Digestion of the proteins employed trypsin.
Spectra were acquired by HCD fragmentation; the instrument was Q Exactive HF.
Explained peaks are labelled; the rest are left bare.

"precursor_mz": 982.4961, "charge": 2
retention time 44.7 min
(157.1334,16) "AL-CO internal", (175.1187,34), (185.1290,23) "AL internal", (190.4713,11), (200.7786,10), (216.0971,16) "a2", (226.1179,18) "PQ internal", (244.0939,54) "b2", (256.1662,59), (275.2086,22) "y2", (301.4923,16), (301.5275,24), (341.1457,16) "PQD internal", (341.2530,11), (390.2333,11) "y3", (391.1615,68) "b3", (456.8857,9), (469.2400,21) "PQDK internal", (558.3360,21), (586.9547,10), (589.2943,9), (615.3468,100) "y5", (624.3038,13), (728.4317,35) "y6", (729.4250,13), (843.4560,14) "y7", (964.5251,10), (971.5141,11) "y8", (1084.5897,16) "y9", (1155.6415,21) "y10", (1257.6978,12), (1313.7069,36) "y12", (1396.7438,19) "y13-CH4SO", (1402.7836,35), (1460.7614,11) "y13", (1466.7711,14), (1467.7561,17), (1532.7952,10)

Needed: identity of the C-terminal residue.
Lysine, written K.

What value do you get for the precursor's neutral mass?
1962.978 Da; that is (m/z − 1.00728) times 2.

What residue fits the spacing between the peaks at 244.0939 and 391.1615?
Subtraction gives 147.0676, which matches the residue mass of phenylalanine (F) (147.0684).

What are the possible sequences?
1. NEFLM[Oxidation]GTALQDLPQDKK | 0.99

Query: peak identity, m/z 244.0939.
m/z 244.0939 corresponds to b2, i.e. the first 2 residues (NE), charge 1+.

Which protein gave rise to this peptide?
Adenylyltransferase/sulfurtransferase MoeZ (moeZ, A0ABY6IB72), residues 329 to 345.

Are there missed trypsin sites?
Yes, 1; the enzyme did not cut after K16.